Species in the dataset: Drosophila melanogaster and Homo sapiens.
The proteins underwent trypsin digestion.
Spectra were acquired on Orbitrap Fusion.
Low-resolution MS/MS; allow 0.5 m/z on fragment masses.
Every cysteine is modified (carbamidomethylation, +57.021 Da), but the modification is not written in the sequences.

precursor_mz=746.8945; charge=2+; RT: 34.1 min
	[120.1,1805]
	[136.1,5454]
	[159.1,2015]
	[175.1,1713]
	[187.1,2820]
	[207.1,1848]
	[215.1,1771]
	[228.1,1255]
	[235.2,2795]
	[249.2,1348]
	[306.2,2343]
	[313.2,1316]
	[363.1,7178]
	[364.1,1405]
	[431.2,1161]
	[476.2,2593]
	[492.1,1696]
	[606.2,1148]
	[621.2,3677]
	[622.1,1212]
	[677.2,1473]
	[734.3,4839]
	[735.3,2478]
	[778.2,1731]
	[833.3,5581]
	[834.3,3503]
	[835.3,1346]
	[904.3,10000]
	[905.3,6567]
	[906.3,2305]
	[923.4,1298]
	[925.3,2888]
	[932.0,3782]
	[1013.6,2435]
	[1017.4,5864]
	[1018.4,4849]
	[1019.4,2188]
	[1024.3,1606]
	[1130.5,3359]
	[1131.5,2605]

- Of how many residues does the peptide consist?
  It has 13 residues.

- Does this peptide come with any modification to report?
  No, nothing to report.

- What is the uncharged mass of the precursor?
  The value is 1491.774 Da, the product of (m/z − 1.00728) and 2.

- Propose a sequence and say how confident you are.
  YAQLLAVIEEMGR
Posterior probability: 0.99
Other possibilities: nothing close

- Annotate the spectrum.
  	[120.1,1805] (none)
	[136.1,5454] (none)
	[159.1,2015] (none)
	[175.1,1713] (y1)
	[187.1,2820] (none)
	[207.1,1848] (a2)
	[215.1,1771] (y2-NH3)
	[228.1,1255] (none)
	[235.2,2795] (b2)
	[249.2,1348] (none)
	[306.2,2343] (none)
	[313.2,1316] (none)
	[363.1,7178] (y3)
	[364.1,1405] (y3 13C)
	[431.2,1161] (none)
	[476.2,2593] (b4)
	[492.1,1696] (y4)
	[606.2,1148] (none)
	[621.2,3677] (y5)
	[622.1,1212] (y5 13C)
	[677.2,1473] (none)
	[734.3,4839] (y6)
	[735.3,2478] (y6 13C)
	[778.2,1731] (none)
	[833.3,5581] (y7)
	[834.3,3503] (y7 13C)
	[835.3,1346] (none)
	[904.3,10000] (y8)
	[905.3,6567] (y8 13C)
	[906.3,2305] (none)
	[923.4,1298] (none)
	[925.3,2888] (none)
	[932.0,3782] (none)
	[1013.6,2435] (none)
	[1017.4,5864] (y9)
	[1018.4,4849] (y9 13C)
	[1019.4,2188] (none)
	[1024.3,1606] (none)
	[1130.5,3359] (y10)
	[1131.5,2605] (y10 13C)

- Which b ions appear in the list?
  b2 and b4.

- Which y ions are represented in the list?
  y1, y3, y4, y5, y6, y7, y8, y9 and y10.

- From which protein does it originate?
  CDK2-associated protein 1, isoform B (CDK2AP1, M9PEA2, Drosophila melanogaster), residues 229 to 241.